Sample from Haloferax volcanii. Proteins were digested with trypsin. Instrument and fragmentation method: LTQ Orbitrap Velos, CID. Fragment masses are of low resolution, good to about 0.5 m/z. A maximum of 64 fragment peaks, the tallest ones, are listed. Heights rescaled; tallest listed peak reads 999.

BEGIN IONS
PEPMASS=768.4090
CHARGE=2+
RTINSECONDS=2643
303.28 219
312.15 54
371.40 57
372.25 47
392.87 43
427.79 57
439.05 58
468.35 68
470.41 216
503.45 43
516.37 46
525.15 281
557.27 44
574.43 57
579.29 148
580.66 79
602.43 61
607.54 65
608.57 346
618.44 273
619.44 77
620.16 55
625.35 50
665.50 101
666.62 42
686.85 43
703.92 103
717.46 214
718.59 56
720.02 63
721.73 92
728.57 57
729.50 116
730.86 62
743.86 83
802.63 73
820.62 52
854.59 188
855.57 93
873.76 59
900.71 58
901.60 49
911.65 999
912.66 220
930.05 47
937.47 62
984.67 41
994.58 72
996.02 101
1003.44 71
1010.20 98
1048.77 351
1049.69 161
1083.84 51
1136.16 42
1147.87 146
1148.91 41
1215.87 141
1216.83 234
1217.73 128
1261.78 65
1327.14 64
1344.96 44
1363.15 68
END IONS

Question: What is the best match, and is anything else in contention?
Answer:
* QFIVHGHVTVDGAR (99%)

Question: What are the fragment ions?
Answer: 303.28 y3+ | 371.40 b3-H2O+ | 470.41 b4-H2O+ | 525.15 y10++ | 574.43 y11++ | 607.54 b5-H2O+ | 608.57 b5-NH3+ or b11-H2O++ | 618.44 y6+ | 619.44 y6+ iso1 | 625.35 b5+ | 665.50 b6-NH3+ | 666.62 b6-NH3+ iso1 | 717.46 y7+ | 718.59 y7+ iso1 | 802.63 b7-NH3+ | 854.59 y8+ | 855.57 y8+ iso1 | 900.71 b8-H2O+ | 911.65 y9+ | 912.66 y9+ iso1 | 1048.77 y10+ | 1049.69 y10+ iso1 | 1147.87 y11+ | 1148.91 y11+ iso1 | 1215.87 b11-H2O+ | 1216.83 b11-NH3+ | 1217.73 b11-NH3+ iso1

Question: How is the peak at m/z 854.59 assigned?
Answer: The peak at m/z 854.59 is y8+: the last 8 residues (HVTVDGAR), charge 1+.

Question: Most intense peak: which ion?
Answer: m/z 911.65: y9+, the last 9 residues (GHVTVDGAR), charge 1+.

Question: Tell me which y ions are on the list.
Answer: y3, y6, y7, y8, y9, y10 and y11.